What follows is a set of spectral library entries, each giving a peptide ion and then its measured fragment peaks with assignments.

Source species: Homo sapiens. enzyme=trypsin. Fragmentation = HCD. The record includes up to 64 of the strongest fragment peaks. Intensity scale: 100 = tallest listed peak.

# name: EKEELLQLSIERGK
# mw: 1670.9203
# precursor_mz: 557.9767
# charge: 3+
110.071 <8>
129.102 <30> = y1-H2O
173.128 <9>
222.122 <10>
240.133 <23> = b2-H2O
242.149 <10> = internal LQ
259.091 <7> = internal EE
296.149 <11>
301.683 <5> = y5^2
324.143 <24>
345.198 <9> = y6^2
351.164 <10>
353.216 <9>
354.163 <6> = internal EEL-H2O
358.153 <15>
360.233 <12> = y3
369.174 <9> = b3-H2O
372.174 <8> = internal EEL
392.161 <9>
400.228 <5>
401.740 <7> = y7^2
456.763 <7> = y8-H2O^2
457.265 <11>
464.247 <5>
474.264 <6>
480.206 <7>
482.259 <5>
486.263 <5> = internal SIER
489.275 <28> = y4
498.216 <8> = b4-H2O
522.310 <6> = y9^2
528.323 <28>
551.974 <9> = precursor-H2O^3
552.307 <10> = precursor-NH3^3
561.296 <16>
568.262 <24>
593.289 <8>
602.358 <32> = y5
611.300 <27> = b5-H2O
629.301 <9>
642.346 <5>
643.352 <14>
671.381 <5> = y6-H2O
672.370 <6> = y6-NH3
674.377 <8>
689.389 <100> = y6
696.390 <5>
699.390 <5>
706.374 <5>
707.895 <12> = y12^2
715.297 <21>
724.384 <18> = b6-H2O
740.364 <11>
741.398 <6>
742.395 <7> = b6
757.389 <35>
784.459 <6> = y7-H2O
802.473 <58> = y7
814.364 <16>
852.439 <12> = b7-H2O
856.455 <9>
870.452 <5> = b7
913.508 <9> = y8-NH3
930.530 <16> = y8
ID confidence: confident, 99%

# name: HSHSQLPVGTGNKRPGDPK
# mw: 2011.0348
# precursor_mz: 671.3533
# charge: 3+
147.113 <10> = y1
168.065 <7>
186.076 <3>
204.087 <7>
225.098 <25> = b2
226.155 <19> = y2-H2O
244.166 <100> = y2
289.128 <4> = b5^2
314.135 <8>
326.136 <7>
344.146 <3> = b3-H2O
345.669 <3> = b6^2
362.159 <3> = b3
394.198 <4> = b7^2
400.266 <5>
466.246 <5>
513.268 <3> = y5
540.284 <3>
553.271 <5>
559.239 <4> = b5-H2O
563.796 <5> = y11^2
577.249 <7> = b5
590.298 <3>
590.635 <6>
607.315 <3>
650.832 <3>
661.865 <6> = y13^2
662.347 <9>
665.354 <7> = precursor-H2O^3
669.365 <3> = y6
673.322 <3>
690.332 <25> = b6
704.871 <3>
725.368 <4>
750.396 <4> = b14^2
763.901 <5>
772.434 <3>
772.900 <17>
784.402 <3>
816.417 <8>
821.431 <3>
825.954 <4> = y16^2
826.434 <6>
866.940 <3>
867.435 <9>
875.941 <19> = b17-H2O^2
876.440 <26> = b17-NH3^2
883.438 <13>
884.455 <5>
884.947 <61> = b17^2
894.482 <7> = y17^2
938.498 <4>
968.528 <3> = y9
982.516 <3>
1045.531 <6>
1079.560 <48>
1126.593 <7> = y11
1192.643 <9>
1320.694 <5>
1321.708 <5>
1322.716 <11> = y13
1407.741 <12>
1544.772 <5>
1545.795 <4>
ID confidence: confident, 99%

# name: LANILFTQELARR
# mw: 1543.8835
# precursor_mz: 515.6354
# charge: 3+
110.072 <6>
120.081 <15> = immonium F
129.102 <9>
130.087 <5>
136.076 <3>
147.113 <7>
157.134 <29> = a2
175.119 <11> = y1
185.129 <24> = b2
186.088 <6> = internal AN
200.139 <18> = internal NI-CO
217.137 <4>
228.134 <8> = internal NI
233.166 <5>
244.166 <7>
254.150 <3>
263.632 <5>
299.171 <22> = b3
341.221 <5> = internal NIL
367.232 <5>
384.261 <5> = a4
398.693 <5>
411.223 <3>
412.254 <4> = b4
419.228 <3>
428.744 <4>
437.248 <9> = y7^2
441.884 <4>
442.218 <6>
469.739 <6>
469.993 <4>
492.863 <7>
510.783 <29> = y8^2
554.251 <12>
567.326 <65> = y9^2
571.256 <7>
601.805 <3>
620.332 <3>
623.867 <25> = y10^2
627.359 <4> = y5-NH3
628.858 <5>
629.355 <8>
672.382 <12>
672.873 <8>
680.889 <100> = y11^2
686.378 <5>
697.441 <6>
707.895 <9> = y12-NH3^2
716.407 <57> = y12^2
718.320 <11>
721.893 <7>
755.421 <3> = y6-NH3
756.420 <4>
759.427 <3>
850.433 <6>
850.939 <10>
856.465 <13> = y7-NH3
864.467 <3>
873.491 <3> = y7
960.527 <4>
1003.533 <10> = y8-NH3
1116.620 <7> = y9-NH3
1118.631 <4>
1186.652 <3>
ID confidence: confident, 99%